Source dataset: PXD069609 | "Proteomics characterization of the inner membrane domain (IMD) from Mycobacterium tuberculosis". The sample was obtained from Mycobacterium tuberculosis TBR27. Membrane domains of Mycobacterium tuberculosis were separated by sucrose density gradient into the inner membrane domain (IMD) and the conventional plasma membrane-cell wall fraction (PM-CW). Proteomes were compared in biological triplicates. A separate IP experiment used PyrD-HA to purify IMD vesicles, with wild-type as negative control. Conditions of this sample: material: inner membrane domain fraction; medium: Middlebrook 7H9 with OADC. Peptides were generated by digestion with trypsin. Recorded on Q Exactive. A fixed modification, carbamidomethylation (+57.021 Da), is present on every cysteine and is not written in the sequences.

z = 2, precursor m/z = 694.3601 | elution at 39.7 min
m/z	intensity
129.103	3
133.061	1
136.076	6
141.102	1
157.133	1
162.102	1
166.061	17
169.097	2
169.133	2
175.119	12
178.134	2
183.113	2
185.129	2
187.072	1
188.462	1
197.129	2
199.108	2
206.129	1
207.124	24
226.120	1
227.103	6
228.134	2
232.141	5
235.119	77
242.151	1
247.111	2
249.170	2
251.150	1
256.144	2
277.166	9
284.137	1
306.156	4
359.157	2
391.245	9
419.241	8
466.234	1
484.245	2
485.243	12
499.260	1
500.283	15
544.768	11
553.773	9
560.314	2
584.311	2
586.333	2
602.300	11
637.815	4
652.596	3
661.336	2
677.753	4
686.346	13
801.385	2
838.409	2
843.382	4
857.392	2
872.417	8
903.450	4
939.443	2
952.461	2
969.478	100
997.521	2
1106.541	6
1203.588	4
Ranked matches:
* LAPHPWGEPVER - 99%
Elemental formula: C64H94N18O17
Monoisotopic mass: 1386.7044 Da
Error: +0.9 ppm
Share of listed intensity explained: 77%
Bonds covered: 7 of 11
Organism: Mycobacterium tuberculosis
Peak labels:
mz,ion
141.102,int. AP-CO
157.133,a2
169.097,int. AP
169.133,int. PV-CO
175.119,y1
185.129,b2
187.072,int. GE
197.129,int. PV
199.108,int. EP-CO
207.124,int. PH-CO
227.103,int. EP
235.119,int. PH
256.144,int. PW-CO
284.137,int. PW
306.156,int. APH
391.245,a4
419.241,b4
484.245,b9-H2O^2+
485.243,y8^2+
500.283,y4
544.768,y9-H2O^2+
553.773,y9^2+
602.300,y10^2+
637.815,y11^2+
686.346,y6
952.461,y8-NH3
969.478,y8
1106.541,y9
1203.588,y10